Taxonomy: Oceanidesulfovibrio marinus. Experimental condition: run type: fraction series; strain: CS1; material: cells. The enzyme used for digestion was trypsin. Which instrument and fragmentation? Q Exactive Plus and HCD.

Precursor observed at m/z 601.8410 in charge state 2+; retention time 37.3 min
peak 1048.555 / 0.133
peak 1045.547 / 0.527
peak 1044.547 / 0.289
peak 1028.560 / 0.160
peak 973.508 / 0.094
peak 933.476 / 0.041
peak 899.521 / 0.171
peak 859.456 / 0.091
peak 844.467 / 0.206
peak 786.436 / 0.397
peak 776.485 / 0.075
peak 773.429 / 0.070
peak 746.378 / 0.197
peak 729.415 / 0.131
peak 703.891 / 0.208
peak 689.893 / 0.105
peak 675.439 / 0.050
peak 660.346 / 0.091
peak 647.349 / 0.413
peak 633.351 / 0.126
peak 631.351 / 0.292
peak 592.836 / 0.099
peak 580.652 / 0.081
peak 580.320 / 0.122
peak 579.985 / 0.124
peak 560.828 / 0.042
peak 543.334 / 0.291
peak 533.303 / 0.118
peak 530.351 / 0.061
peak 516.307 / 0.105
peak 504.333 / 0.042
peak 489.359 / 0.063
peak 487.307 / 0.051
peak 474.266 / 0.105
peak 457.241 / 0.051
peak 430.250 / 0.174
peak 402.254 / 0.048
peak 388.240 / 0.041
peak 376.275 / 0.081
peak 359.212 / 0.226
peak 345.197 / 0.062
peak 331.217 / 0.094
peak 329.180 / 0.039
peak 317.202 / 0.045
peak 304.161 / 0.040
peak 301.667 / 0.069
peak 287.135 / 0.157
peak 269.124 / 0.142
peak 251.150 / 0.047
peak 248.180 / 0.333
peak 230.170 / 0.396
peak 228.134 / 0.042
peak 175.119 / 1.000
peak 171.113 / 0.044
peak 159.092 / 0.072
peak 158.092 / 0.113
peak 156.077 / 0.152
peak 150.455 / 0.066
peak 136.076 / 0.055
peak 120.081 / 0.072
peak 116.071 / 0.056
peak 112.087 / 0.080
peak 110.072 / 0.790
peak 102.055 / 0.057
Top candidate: [+229.1629]-EALWGLER (firm, 99%)
Formula: C52[13C]4H88N13[15N]O15
Precursor error: +1.4 ppm
Share of listed intensity explained: 43%
Bond coverage: 7 of 7
Measured neutral mass: 1201.667 Da
Stretches of unproven order: none
Interpreted peaks: imm. E 102.055 | imm. R-NH3 112.087 | y1-NH3 158.092 | imm. W 159.092 | y1 175.119 | tag ion 230.170 | y2-NH3 287.135 | y2 304.161 | a1 331.217 | b1 359.212 | a2 402.254 | b2 430.250 | y4-NH3 457.241 | y4 474.266 | b3 543.334 | parent-H2O(2+) 592.836 | y5 660.346 | b4 729.415 | y6 773.429 | b5 786.436 | y7 844.467 | b6 899.521 | b7 1028.560